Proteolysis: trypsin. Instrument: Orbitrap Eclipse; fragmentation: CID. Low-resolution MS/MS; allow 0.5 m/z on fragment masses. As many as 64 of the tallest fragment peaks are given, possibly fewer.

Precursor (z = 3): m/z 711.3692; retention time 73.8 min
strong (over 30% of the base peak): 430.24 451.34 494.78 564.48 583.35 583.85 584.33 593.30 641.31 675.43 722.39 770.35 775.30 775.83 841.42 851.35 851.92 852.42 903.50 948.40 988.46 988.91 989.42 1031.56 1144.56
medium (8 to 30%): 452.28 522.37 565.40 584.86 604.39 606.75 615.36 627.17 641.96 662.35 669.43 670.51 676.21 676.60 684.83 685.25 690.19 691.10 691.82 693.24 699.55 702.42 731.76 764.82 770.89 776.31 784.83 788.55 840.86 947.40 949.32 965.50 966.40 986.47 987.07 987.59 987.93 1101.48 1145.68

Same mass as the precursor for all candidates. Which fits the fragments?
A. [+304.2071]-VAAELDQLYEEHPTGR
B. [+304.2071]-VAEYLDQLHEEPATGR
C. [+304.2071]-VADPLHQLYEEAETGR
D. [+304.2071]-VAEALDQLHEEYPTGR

D
Number of matched b and y ions: 11 for A, 3 for B, 1 for C and 18 for D.

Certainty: 0.99
Matched peaks:
430.24,y4
494.78,y8++
593.30,y5
604.39,b3
615.36,y10++
641.31,b9++
675.43,b4
722.39,y6
764.82,y13++
770.35,b11++
788.55,b5
851.35,y7
851.92,b12++
903.50,b6
988.46,y8
1031.56,b7
1101.48,y9
1144.56,b8
1145.68,b8 iso1